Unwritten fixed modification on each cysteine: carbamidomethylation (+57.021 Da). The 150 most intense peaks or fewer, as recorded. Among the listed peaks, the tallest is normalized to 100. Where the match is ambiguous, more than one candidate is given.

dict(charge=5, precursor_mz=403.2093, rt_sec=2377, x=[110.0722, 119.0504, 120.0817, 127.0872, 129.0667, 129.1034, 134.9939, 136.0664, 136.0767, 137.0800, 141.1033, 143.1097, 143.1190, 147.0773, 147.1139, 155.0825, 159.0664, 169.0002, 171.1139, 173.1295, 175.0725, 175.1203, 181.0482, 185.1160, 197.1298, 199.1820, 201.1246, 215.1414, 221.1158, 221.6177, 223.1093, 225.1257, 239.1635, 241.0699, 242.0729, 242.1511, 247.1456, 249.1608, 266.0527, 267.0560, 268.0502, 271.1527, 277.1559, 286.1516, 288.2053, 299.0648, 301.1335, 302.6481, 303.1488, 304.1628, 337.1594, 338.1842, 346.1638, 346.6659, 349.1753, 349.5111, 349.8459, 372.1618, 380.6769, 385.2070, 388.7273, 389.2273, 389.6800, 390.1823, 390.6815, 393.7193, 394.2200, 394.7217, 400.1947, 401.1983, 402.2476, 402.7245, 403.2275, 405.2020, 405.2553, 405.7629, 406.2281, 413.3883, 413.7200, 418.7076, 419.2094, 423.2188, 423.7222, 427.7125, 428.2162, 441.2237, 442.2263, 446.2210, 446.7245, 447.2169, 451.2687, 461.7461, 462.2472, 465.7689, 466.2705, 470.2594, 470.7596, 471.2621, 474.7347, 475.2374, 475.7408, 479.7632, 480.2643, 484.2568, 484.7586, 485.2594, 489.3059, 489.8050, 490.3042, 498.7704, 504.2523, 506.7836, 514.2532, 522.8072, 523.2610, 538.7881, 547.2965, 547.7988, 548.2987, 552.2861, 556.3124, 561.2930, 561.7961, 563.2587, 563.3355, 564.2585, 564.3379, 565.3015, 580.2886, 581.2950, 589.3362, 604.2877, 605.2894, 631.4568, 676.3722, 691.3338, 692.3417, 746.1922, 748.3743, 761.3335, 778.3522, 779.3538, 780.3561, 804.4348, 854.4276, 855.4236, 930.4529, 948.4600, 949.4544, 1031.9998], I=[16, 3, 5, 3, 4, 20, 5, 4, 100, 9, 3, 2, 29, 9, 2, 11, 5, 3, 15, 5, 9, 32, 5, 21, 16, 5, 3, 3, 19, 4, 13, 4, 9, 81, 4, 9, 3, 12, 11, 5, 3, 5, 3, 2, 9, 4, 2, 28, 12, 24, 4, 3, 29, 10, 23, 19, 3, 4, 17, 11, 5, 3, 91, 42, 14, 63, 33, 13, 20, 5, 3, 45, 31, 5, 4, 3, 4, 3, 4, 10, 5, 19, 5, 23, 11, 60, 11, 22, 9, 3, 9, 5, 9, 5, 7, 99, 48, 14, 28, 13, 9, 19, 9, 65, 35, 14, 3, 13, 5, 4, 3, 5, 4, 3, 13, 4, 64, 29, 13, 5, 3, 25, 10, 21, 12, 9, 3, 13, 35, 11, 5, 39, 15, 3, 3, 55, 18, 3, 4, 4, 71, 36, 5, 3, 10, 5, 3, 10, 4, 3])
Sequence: RNEYKLYPGLSSYHER
Match probability: 99%
PTMs: none
Chemical formula: C90H134N26O27
Backbone bonds with an ion: 13 of 15
From protein: SH3 domain-containing YSC84-like protein 1 (SH3YL1, Q96HL8)
Location: 263-278
Measured neutral mass: 2011.010 Da
Stretches of unproven order: R1-N2, K5-L6
Marked peaks: 175.1203 is y1, 304.1628 is y2, 441.2237 is y3, 221.1158 is y3 2+, 604.2877 is y4, 302.6481 is y4 2+, 346.1638 is y5 2+, 778.3522 is y6, 389.6800 is y6 2+, 446.2210 is y7 2+, 948.4600 is y8, 474.7347 is y8 2+, 523.2610 is y9 2+, 349.1753 is y9 3+, 271.1527 is b2, 400.1947 is b3, 563.2587 is b4, 804.4348 is b6, 484.2568 is b7 2+, 561.2930 is b9 2+, 286.1516 is y2-H2O, 337.1594 is y5-H2O 2+, 761.3335 is y6-NH3, 380.6769 is y6-H2O 2+, 930.4529 is y8-H2O, 514.2532 is y9-H2O 2+, 393.7193 is b6-H2O 2+, 552.2861 is b9-H2O 2+, 127.0872 is int(PG-CO), 143.1190 is int(GL-CO), 147.0773 is int(SS-CO), 155.0825 is int(PG), 171.1139 is int(GL), 173.1295 is int(LS-CO), 175.0725 is int(SS), 201.1246 is int(LS), 249.1608 is int(LY-CO), 277.1559 is int(LY), 301.1335 is int(YH), 405.2553 is int(YKL), 110.0722 is immonium H, 136.0767 is immonium Y, 137.0800 is immonium Y iso1, 221.6177 is y3 2+ iso1, 303.1488 is y4 2+ iso1, 346.6659 is y5 2+ iso1, 349.5111 is y9 3+ iso1, 349.8459 is y9 3+ iso2, 390.1823 is y6 2+ iso1, 390.6815 is y6 2+ iso2, 394.2200 is b6-H2O 2+ iso1, 394.7217 is b6-H2O 2+ iso2, 401.1983 is b3 iso1, 442.2263 is y3 iso1, 446.7245 is y7 2+ iso1, 475.2374 is y8 2+ iso1, 475.7408 is y8 2+ iso2, 484.7586 is b7 2+ iso1, 485.2594 is b7 2+ iso2, 561.7961 is b9 2+ iso1, 564.2585 is b4 iso1, 605.2894 is y4 iso1, 779.3538 is y6 iso1, 780.3561 is y6 iso2

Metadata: The sample was sourced from Homo sapiens. Dissociation method: HCD.